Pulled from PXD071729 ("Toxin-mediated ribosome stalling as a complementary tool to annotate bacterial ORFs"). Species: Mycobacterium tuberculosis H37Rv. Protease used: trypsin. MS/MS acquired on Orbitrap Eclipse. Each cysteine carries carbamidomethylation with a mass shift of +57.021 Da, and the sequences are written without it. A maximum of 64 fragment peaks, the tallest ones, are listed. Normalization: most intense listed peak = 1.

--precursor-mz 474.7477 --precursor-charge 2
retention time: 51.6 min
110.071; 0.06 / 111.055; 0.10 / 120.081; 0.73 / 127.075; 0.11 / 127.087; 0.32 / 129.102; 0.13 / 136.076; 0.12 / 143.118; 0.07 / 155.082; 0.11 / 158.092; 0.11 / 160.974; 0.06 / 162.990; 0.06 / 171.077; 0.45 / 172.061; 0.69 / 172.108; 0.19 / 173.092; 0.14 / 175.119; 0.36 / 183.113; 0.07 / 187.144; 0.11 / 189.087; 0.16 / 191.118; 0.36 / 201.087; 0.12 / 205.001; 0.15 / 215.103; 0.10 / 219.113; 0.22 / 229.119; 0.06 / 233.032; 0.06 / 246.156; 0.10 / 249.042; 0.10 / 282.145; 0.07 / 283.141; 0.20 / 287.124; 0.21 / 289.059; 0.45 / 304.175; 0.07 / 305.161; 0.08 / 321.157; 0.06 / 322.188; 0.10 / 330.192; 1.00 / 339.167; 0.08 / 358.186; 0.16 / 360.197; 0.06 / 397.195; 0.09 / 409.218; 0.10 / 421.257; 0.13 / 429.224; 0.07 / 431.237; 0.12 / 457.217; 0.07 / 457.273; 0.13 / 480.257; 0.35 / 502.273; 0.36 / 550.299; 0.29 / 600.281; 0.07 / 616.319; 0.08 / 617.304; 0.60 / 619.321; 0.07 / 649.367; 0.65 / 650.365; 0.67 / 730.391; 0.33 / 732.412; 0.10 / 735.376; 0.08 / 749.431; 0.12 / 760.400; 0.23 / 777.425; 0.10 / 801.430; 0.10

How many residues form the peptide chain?
9 residues long.

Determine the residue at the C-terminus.
R, that is, arginine.

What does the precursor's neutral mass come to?
M = (m/z − 1.00728) × 2 = 947.481 Da.

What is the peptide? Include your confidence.
1. FALN(deam)AANAR (confidence 99%)

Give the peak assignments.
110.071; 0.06 unknown / 111.055; 0.10 unknown / 120.081; 0.73 imm. F / 127.075; 0.11 unknown / 127.087; 0.32 unknown / 129.102; 0.13 unknown / 136.076; 0.12 unknown / 143.118; 0.07 unknown / 155.082; 0.11 unknown / 158.092; 0.11 y1-17 / 160.974; 0.06 unknown / 162.990; 0.06 unknown / 171.077; 0.45 unknown / 172.061; 0.69 unknown / 172.108; 0.19 unknown / 173.092; 0.14 unknown / 175.119; 0.36 y1 / 183.113; 0.07 unknown / 187.144; 0.11 unknown / 189.087; 0.16 unknown / 191.118; 0.36 a2 / 201.087; 0.12 unknown / 205.001; 0.15 unknown / 215.103; 0.10 unknown / 219.113; 0.22 b2 / 229.119; 0.06 unknown / 233.032; 0.06 unknown / 246.156; 0.10 y2 / 249.042; 0.10 unknown / 282.145; 0.07 unknown / 283.141; 0.20 unknown / 287.124; 0.21 unknown / 289.059; 0.45 unknown / 304.175; 0.07 unknown / 305.161; 0.08 unknown / 321.157; 0.06 unknown / 322.188; 0.10 unknown / 330.192; 1.00 unknown / 339.167; 0.08 unknown / 358.186; 0.16 unknown / 360.197; 0.06 y3 / 397.195; 0.09 unknown / 409.218; 0.10 unknown / 421.257; 0.13 unknown / 429.224; 0.07 unknown / 431.237; 0.12 y4 / 457.217; 0.07 unknown / 457.273; 0.13 unknown / 480.257; 0.35 unknown / 502.273; 0.36 y5 / 550.299; 0.29 unknown / 600.281; 0.07 unknown / 616.319; 0.08 unknown / 617.304; 0.60 y6 / 619.321; 0.07 unknown / 649.367; 0.65 unknown / 650.365; 0.67 unknown / 730.391; 0.33 y7 / 732.412; 0.10 unknown / 735.376; 0.08 unknown / 749.431; 0.12 unknown / 760.400; 0.23 unknown / 777.425; 0.10 unknown / 801.430; 0.10 unknown

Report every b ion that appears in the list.
b2.

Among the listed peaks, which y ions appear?
y1, y2, y3, y4, y5, y6 and y7.